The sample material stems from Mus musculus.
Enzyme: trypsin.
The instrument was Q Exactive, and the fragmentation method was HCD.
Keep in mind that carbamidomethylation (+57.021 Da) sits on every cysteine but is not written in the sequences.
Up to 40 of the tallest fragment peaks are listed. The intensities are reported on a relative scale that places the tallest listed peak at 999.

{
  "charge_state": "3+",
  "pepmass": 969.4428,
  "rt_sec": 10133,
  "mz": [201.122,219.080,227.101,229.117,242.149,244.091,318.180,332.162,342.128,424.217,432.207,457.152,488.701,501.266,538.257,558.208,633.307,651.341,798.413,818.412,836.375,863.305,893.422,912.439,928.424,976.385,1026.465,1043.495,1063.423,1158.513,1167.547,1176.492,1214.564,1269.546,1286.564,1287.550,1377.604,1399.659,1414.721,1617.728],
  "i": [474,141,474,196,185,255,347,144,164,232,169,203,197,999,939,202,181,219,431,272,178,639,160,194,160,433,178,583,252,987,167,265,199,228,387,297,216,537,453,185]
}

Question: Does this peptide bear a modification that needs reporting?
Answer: Affirmative: oxidation on M9.

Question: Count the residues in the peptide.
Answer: It has 25 residues.

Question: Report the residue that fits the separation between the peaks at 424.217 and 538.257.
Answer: For a gap of 114.040, the match is asparagine (N), with residue mass 114.043.

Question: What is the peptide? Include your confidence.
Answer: SLPEDDTSM[Oxidation]AILSMLQDMNFINNYK
Probability: 0.99

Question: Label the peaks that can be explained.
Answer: 201.122: b2 | 219.080: M[Oxidation]A internal | 227.101: PE internal | 242.149: LQ internal | 244.091: QD internal | 332.162: M[Oxidation]AI internal | 342.128: PED internal | 424.217: y3 | 457.152: PEDD internal | 538.257: y4 | 651.341: y5 | 798.413: y6 | 912.439: y7 | 1026.465: y8-NH3 | 1043.495: y8 | 1063.423: b10 | 1158.513: y9 | 1176.492: b11 | 1269.546: y10-NH3 | 1286.564: y10 | 1399.659: y11 | 1617.728: y13

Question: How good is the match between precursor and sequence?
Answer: The error is -4.1 ppm relative to the theoretical m/z of 969.4467.

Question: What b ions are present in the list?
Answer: b2, b10 and b11.

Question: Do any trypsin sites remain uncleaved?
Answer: Missed sites: 0.

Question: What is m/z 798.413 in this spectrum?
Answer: m/z 798.413 is due to y6, that is, the last 6 residues (FINNYK), charge 1+.